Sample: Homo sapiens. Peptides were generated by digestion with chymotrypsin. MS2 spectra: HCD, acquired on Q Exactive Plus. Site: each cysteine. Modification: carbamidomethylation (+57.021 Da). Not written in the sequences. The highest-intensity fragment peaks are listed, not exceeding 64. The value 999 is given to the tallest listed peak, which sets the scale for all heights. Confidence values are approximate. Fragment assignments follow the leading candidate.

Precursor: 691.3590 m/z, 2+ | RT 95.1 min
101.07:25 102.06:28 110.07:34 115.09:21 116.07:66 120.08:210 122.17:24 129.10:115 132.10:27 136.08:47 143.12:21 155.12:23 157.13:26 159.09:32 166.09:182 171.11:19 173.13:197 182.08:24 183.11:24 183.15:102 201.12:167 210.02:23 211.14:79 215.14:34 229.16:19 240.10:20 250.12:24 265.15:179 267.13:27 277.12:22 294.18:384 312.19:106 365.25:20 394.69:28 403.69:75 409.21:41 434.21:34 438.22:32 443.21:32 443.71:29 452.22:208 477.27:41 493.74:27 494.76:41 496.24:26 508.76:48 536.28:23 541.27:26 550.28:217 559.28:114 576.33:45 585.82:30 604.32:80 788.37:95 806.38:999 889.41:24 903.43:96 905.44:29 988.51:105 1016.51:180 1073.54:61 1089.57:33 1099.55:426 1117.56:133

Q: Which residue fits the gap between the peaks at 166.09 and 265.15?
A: The separation is 99.06, consistent with valine (V) at residue mass 99.07.

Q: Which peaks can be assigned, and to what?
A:
166.09,y1 +F
265.15,y2 +V
434.21,b3 +NYR
604.32,b5 +GI
806.38,b7 +SD
403.69,b7 2+
903.43,b8 +P
452.22,b8 2+
1016.51,b9 +L
508.76,b9 2+
1117.56,b10 +T
559.28,b10 2+
788.37,b7-H2O
394.69,b7-H2O 2+
443.21,b8-H2O 2+
443.71,b8-NH3 2+
1099.55,b10-H2O
550.28,b10-H2O 2+
250.12,a2
988.51,a9
1089.57,a10
143.12,int GI-CO
171.11,int GI
173.13,int IS-CO
183.11,int IS-H2O
183.15,int PL-CO
201.12,int IS
211.14,int PL
215.14,int LT
294.18,int PLT-H2O
312.19,int PLT
120.08,F immonium
136.08,Y immonium

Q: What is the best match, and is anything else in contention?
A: NYRGISDPLTVF (confidence 0.99)